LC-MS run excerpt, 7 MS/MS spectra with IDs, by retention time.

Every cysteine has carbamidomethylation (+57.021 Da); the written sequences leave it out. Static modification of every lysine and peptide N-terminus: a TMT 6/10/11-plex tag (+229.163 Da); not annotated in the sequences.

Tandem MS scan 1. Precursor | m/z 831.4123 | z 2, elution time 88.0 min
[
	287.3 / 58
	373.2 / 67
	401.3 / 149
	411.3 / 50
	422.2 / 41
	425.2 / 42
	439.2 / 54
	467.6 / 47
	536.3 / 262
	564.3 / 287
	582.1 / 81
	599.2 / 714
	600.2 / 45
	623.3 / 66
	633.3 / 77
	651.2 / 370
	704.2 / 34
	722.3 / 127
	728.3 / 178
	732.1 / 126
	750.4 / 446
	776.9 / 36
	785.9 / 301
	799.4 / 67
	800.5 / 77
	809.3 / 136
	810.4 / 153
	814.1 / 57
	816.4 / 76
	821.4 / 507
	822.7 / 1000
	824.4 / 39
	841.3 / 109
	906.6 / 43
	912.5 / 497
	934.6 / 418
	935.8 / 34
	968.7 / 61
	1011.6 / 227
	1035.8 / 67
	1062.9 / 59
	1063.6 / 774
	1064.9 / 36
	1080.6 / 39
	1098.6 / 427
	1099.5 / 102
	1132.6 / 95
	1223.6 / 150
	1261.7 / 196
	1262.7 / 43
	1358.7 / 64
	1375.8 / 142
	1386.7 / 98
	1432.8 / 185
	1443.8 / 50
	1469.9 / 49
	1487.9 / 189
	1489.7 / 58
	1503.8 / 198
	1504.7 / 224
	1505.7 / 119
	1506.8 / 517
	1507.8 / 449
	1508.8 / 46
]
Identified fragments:
439.2,y3+
599.2,y4+
728.3,y5+
841.3,y6+
912.5,y7+
1011.6,y8+
1098.6,y9+
1261.7,y10+
1375.8,y11+
287.3,b1+
401.3,b2+
564.3,b3+
651.2,b4+
750.4,b5+
821.4,b6+
934.6,b7+
1063.6,b8+
1223.6,b9+
1386.7,b10+
1487.9,b11+
422.2,y3-NH3+
582.1,y4-NH3+
824.4,y6-NH3+
1080.6,y9-H2O+
633.3,b4-H2O+
373.2,a2+
536.3,a3+
623.3,a4+
722.3,a5+
906.6,a7+
822.7,parent-H2O++
600.2,y4+ 13C
1099.5,y9+ 13C
1262.7,y10+ 13C
Suggested sequence: GNYSVALECYTR - 0.99
PTMs: only the fixed ones
Calculated monoisotopic mass: 1660.8082 Da
Bonds covered: 11 of 11
Cleavage: one end was not made by the enzyme

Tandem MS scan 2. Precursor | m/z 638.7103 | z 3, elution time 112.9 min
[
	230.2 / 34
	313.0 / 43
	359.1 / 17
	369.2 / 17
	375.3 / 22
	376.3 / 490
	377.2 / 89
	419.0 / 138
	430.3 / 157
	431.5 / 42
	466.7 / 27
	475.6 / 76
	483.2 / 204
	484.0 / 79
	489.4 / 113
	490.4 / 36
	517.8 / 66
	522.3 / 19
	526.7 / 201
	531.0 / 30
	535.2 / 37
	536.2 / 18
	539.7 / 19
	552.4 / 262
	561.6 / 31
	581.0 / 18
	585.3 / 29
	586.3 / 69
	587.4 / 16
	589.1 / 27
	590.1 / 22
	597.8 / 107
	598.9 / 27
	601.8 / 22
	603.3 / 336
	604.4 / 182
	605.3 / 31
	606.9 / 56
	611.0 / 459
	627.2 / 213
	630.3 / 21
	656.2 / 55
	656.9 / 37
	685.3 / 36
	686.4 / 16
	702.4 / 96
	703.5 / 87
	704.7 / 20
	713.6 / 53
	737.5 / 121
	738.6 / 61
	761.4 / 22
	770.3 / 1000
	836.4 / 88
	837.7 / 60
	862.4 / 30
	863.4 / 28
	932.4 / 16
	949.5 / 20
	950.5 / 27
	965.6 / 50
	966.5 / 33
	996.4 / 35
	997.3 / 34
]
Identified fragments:
376.3,y1+
489.4,y2+
603.3,y3+
702.4,y4+
862.4,y5+
949.5,y6+
430.3,b2+
737.5,b5+
836.4,b6+
419.0,b6++
965.6,b7+
483.2,b7++
526.7,b8++
606.9,b9++
713.6,b11++
770.3,b12++
597.8,b9-H2O++
377.2,y1+ 13C
490.4,y2+ 13C
738.6,b5+ 13C
966.5,b7+ 13C
Suggested sequence: TVPPIVQ(+0.98)SCVNLK - 0.98
PTMs: deamidation on Q7
Calculated monoisotopic mass: 1913.1062 Da
Bonds covered: 9 of 12

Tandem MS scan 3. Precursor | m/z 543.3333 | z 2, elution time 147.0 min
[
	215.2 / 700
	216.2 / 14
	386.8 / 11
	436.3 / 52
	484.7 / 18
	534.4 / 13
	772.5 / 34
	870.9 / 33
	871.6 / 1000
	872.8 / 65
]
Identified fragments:
215.2,y2+
772.5,b5+
871.6,b6+
Suggested sequence: VLCLGVPV - 0.85
PTMs: only the fixed ones
Calculated monoisotopic mass: 1084.6517 Da
Bonds covered: 2 of 7
Cleavage: one end was not made by the enzyme

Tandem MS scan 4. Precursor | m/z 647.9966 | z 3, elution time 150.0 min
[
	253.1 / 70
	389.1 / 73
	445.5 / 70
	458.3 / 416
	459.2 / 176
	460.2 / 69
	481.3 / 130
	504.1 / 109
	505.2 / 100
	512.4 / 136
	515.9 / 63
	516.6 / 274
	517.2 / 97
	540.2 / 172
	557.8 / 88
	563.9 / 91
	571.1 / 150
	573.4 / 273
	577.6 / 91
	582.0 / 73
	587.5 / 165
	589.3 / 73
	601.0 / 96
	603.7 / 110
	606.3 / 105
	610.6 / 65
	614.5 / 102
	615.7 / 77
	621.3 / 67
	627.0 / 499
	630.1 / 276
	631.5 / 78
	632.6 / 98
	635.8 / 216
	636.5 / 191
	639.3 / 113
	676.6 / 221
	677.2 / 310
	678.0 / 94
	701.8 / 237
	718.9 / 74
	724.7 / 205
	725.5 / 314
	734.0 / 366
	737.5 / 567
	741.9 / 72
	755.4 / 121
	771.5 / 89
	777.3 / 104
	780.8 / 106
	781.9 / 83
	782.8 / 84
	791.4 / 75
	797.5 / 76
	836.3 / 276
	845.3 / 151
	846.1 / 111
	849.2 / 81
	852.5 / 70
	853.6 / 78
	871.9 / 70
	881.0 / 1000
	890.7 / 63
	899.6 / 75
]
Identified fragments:
253.1,y2+
540.2,y5+
797.5,y7+
777.3,b5+
890.7,b6+
573.4,b9++
701.8,b11++
737.5,b12++
881.0,b15++
871.9,b15-H2O++
Suggested sequence: FQSNAIAALQEASEAY - 0.90
PTMs: only the fixed ones
Calculated monoisotopic mass: 1940.9683 Da
Bonds covered: 7 of 15
Cleavage: one end was not made by the enzyme

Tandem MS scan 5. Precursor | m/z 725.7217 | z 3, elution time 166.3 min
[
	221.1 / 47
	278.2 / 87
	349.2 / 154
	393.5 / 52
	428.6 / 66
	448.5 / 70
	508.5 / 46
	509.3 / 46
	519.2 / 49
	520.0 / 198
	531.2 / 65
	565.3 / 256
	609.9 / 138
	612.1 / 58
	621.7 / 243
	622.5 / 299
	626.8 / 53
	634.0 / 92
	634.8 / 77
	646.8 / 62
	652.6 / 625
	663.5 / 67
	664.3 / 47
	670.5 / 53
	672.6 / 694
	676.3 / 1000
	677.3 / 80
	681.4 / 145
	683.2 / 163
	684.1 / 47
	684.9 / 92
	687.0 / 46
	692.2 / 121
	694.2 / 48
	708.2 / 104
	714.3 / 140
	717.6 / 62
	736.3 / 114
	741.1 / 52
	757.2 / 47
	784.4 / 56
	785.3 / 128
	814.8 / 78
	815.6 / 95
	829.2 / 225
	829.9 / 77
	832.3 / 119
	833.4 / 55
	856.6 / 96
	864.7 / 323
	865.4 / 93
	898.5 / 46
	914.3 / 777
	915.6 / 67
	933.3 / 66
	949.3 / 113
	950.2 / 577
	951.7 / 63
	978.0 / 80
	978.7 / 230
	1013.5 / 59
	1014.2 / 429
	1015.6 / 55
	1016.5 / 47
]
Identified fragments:
221.1,y2+
278.2,y3+
349.2,y4+
519.2,y6+
832.3,y10+
785.3,b6+
856.6,b7+
621.7,b10++
672.6,b11++
736.3,b13++
829.2,b15++
864.7,b16++
914.3,b17++
978.0,b19++
833.4,y10+ 13C
Suggested sequence: ASQVGLACLITGANAAVAGAM - 0.90
PTMs: only the fixed ones
Calculated monoisotopic mass: 2174.1390 Da
Bonds covered: 10 of 20
Cleavage: one end was not made by the enzyme

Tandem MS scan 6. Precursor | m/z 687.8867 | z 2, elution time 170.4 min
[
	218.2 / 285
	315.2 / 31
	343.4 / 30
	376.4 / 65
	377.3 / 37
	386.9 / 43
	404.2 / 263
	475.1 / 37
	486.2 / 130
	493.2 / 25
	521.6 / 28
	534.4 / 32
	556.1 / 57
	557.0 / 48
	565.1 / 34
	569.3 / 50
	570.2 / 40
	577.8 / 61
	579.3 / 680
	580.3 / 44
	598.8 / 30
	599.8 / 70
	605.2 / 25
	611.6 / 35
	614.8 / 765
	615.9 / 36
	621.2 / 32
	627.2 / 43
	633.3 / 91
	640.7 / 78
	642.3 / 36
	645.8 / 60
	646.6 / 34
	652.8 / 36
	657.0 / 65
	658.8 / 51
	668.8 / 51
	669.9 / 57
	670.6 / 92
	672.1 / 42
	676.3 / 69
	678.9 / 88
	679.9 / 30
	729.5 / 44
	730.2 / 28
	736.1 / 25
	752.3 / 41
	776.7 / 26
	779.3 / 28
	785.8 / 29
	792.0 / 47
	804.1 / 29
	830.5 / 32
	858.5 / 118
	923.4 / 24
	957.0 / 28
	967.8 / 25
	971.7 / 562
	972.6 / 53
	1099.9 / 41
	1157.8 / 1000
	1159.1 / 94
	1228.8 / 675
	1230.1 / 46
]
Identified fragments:
218.2,y2+
404.2,y3+
343.4,b1+
729.5,b4+
858.5,b5+
971.7,b6+
1157.8,b7+
1228.8,b8+
315.2,a1+
830.5,a5+
678.9,parent-H2O++
972.6,b6+ 13C
Suggested sequence: ILLCELWAQ - 0.99
PTMs: only the fixed ones
Calculated monoisotopic mass: 1373.7580 Da
Bonds covered: 6 of 8
Cleavage: one end was not made by the enzyme

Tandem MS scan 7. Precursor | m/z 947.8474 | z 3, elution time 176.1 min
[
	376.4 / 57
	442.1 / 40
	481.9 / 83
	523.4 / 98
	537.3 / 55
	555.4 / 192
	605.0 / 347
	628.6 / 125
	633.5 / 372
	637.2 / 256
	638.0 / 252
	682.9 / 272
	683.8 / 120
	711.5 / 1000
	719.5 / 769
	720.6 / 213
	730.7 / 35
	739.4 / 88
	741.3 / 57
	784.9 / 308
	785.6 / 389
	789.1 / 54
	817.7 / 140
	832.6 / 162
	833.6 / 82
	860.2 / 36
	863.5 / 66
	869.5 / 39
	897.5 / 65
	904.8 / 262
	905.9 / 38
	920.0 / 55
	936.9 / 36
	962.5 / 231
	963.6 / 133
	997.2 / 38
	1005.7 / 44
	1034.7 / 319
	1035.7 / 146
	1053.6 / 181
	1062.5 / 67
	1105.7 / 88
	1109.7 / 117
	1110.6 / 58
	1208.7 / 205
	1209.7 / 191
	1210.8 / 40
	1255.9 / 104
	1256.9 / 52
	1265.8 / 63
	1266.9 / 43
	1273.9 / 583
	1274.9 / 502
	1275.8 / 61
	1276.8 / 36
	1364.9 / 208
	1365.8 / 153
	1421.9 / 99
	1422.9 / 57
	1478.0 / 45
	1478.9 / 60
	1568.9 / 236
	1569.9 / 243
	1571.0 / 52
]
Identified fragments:
376.4,y1+
523.4,y2+
719.5,y4+
832.6,y5+
1034.7,y7+
1105.7,y8+
1273.9,y10+
1478.0,y12+
739.4,y12++
789.1,y13++
817.7,y14++
863.5,b6+
962.5,b7+
481.9,b7++
1109.7,b8+
555.4,b8++
1208.7,b9+
605.0,b9++
1265.8,b10+
633.5,b10++
1364.9,b11+
682.9,b11++
1421.9,b12+
1568.9,b13+
784.9,b13++
904.8,b16++
1005.7,b18++
1255.9,y10-H2O+
730.7,y12-H2O++
860.2,b15-H2O++
720.6,y4+ 13C
963.6,b7+ 13C
1035.7,y7+ 13C
1209.7,b9+ 13C
1256.9,y10-H2O+ 13C
1266.9,b10+ 13C
1274.9,y10+ 13C
1365.8,b11+ 13C
1422.9,b12+ 13C
1569.9,b13+ 13C
Suggested sequence: DQGFDAVFVGVGFPAAN(+0.98)SIPVFK - 0.98
PTMs: deamidation on N17
Calculated monoisotopic mass: 2840.5155 Da
Bonds covered: 14 of 22

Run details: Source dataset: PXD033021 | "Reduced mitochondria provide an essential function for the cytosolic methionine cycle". The sample comes from Paratrimastix pyriformis. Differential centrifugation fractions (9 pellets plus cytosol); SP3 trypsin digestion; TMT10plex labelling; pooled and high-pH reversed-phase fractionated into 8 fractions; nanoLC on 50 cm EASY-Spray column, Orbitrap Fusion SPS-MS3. Experimental condition: material: cells; tmt channels: differential centrifugation subcellular fractions (LOPIT). The sample was digested using trypsin. MS2 spectra: CID, acquired on Orbitrap Fusion. MS2 resolution: low (0.5 m/z tolerance).